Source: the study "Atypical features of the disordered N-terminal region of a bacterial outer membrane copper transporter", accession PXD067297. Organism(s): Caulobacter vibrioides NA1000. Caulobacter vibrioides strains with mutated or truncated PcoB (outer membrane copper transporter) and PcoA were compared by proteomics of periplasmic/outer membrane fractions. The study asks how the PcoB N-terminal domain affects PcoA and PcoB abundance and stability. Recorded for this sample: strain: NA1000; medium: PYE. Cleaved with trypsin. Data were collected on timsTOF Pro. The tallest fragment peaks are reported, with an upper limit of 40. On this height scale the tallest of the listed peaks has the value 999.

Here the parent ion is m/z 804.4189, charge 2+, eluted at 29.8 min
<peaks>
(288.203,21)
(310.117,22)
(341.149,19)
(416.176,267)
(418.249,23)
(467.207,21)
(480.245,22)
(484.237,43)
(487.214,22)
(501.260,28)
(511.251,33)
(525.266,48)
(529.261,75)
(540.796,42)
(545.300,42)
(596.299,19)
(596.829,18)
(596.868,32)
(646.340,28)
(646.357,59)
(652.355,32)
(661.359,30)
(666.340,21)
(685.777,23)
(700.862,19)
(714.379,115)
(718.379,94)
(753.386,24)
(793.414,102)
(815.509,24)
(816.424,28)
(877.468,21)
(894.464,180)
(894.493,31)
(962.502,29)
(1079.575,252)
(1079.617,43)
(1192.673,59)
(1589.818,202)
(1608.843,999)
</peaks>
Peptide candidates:
  TANEIK[Carbamidomethyl]TFTQEIR (90%)
PTMs: carbamidomethylation on K6 | Chemical formula: C69H114N20O24 | Calculated monoisotopic mass: 1606.8315 Da | Matched intensity: 44% | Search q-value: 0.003 | Source protein: TonB-dependent receptor (CCNA_01042, A0A0H3C705) | Residues the ladder does not order: T1-A2, I12-R13
Marked peaks: y2 (288.203) | b4 (416.176) | b5-H2O (511.251) | b5 (529.261) | y4 (545.300) | b10^2 (596.299) | y9^2 (596.829) | y5 (646.357) | y10-H2O^2 (652.355) | y10^2 (661.359) | b6 (714.379) | y11^2 (718.379) | y6 (793.414) | y7 (894.464) | b8 (962.502) | y8 (1079.575) | y9 (1192.673)